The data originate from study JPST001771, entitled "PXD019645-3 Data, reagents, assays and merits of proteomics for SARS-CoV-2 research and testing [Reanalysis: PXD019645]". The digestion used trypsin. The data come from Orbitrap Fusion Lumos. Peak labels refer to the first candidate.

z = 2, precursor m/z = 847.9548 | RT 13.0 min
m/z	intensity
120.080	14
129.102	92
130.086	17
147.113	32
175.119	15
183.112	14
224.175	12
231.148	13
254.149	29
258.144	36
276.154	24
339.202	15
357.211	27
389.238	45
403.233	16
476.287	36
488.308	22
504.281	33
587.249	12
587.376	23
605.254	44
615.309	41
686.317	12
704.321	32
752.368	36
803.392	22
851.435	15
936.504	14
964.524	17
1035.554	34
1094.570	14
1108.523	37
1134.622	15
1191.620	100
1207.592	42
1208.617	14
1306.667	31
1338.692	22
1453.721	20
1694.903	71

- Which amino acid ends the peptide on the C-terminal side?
  Lysine, K.

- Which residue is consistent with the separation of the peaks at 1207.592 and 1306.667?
  A gap of 99.075 fits valine (V), residue mass 99.068.

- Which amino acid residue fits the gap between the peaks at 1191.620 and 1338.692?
  A difference of 147.072 is observed; it matches phenylalanine (F), residue mass 147.068.

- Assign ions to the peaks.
  120.080: immonium F
129.102: y1-18
130.086: y1-17
147.113: y1
224.175: b2-18
258.144: y2-18
276.154: y2
339.202: b3-18
357.211: b3
389.238: y3
476.287: a4
488.308: y4
504.281: b4
587.376: y5
605.254: internal-PSASFD
936.504: y8
1094.570: y10
1108.523: b10
1191.620: y11
1207.592: b11
1306.667: b12
1338.692: y12
1453.721: y13
1694.903: parent

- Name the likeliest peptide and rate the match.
    KLDFPSASFDVVLEK | confident, 99%

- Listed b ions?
  b3, b4, b10, b11 and b12.

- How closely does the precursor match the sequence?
  The deviation from the calculated m/z of 847.9536 is +1.4 ppm.

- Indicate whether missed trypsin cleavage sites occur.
  The peptide has 1, after K1.